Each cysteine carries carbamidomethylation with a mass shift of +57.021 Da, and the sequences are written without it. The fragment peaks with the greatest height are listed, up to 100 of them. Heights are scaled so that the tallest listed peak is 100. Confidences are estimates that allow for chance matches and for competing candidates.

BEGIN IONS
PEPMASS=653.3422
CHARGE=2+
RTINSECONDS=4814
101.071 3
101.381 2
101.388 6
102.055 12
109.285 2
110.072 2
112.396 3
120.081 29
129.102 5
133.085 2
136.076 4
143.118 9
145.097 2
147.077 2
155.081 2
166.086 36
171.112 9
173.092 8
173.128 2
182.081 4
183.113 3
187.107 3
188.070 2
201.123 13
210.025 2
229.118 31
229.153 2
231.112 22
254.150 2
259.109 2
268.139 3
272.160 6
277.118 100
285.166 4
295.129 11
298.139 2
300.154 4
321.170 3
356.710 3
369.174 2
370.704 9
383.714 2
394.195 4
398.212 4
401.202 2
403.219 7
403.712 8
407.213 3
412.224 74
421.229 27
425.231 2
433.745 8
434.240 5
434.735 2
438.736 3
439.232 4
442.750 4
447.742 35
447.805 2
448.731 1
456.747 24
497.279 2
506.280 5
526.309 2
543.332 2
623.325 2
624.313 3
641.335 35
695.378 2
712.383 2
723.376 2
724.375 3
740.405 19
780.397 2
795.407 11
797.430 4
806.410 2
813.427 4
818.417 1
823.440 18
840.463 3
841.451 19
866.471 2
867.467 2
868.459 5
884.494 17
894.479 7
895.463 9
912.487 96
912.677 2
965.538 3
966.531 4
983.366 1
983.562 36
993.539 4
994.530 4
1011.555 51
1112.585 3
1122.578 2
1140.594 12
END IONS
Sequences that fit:
1. QRLGADVTAVEF (prob. 0.99)
Calculated monoisotopic mass: 1304.6725 Da
Precursor mass error: -2.0 ppm
Share of listed intensity explained: 81%
Bonds covered: 8 of 11
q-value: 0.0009
Source protein: Dihydrolipoyl dehydrogenase, mitochondrial (DLD, P09622)
Observed mass: 1304.670 Da
What each peak is: {"166.086": "y1 +F", "295.129": "y2 +E", "394.195": "y3 +V", "285.166": "b2 +QR", "526.309": "b5 +LGA", "641.335": "b6 +D", "321.170": "b6++", "740.405": "b7 +V", "370.704": "b7++", "841.451": "b8 +T", "421.229": "b8++", "912.487": "b9 +A", "456.747": "b9++", "1011.555": "b10 +V", "506.280": "b10++", "1140.594": "b11 +E", "277.118": "y2-H2O", "268.139": "b2-NH3", "623.325": "b6-H2O", "624.313": "b6-NH3", "723.376": "b7-NH3", "823.440": "b8-H2O", "412.224": "b8-H2O++", "894.479": "b9-H2O", "895.463": "b9-NH3", "447.742": "b9-H2O++", "993.539": "b10-H2O", "994.530": "b10-NH3", "497.279": "b10-H2O++", "1122.578": "b11-H2O", "101.071": "a1", "884.494": "a9", "983.562": "a10", "143.118": "int LG-CO", "145.097": "int TA-CO", "155.081": "int TA-H2O", "171.112": "int LG", "173.092": "int TA", "173.128": "int VT-CO", "183.113": "int VT-H2O", "201.123": "int VT", "229.118": "int VE", "254.150": "int VTA-H2O", "272.160": "int VTA", "300.154": "int AVE", "401.202": "int TAVE", "102.055": "E immonium", "120.081": "F immonium"}

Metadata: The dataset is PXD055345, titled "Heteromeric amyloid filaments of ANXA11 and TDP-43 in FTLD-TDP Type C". Sample source (organism): Homo sapiens. The sample: material: prefrontal cortex, sarkosyl-insoluble filament extract; clinical group: FTLD-TDP type C; extract: sarkosyl-insoluble, chymotrypsin digest; fraction: 2. The protease used was chymotrypsin. Spectra from Q Exactive Plus, fragmentation method HCD.